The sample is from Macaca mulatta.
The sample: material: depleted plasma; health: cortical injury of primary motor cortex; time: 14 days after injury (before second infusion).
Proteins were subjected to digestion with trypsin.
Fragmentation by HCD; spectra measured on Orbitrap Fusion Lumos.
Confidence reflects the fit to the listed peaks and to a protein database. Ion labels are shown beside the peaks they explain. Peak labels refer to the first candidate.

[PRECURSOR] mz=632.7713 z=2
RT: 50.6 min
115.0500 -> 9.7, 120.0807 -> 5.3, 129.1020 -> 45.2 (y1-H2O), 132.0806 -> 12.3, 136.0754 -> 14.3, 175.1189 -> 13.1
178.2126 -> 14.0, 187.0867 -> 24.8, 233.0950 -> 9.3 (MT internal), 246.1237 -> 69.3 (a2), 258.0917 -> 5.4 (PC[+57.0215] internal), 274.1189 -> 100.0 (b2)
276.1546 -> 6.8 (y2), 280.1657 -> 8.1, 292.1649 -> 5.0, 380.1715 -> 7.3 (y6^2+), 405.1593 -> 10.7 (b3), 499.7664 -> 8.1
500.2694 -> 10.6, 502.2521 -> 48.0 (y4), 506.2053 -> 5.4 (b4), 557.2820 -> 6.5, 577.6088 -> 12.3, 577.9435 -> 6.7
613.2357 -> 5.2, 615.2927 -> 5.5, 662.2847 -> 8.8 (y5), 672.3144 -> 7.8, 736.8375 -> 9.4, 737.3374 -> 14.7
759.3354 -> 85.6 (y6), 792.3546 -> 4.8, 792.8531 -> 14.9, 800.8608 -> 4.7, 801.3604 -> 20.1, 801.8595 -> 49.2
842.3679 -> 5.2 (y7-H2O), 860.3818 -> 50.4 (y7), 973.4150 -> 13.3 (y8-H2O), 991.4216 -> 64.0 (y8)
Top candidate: SWMTPC[+57.0215]PEEK (99%)
Chemical formula: C54H81N13O18S2
Precursor mass error: +1.3 ppm
Backbone bonds with an ion: 6 of 9
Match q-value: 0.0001
Order taken from the database: S1-W2, P7-E8, E9-K10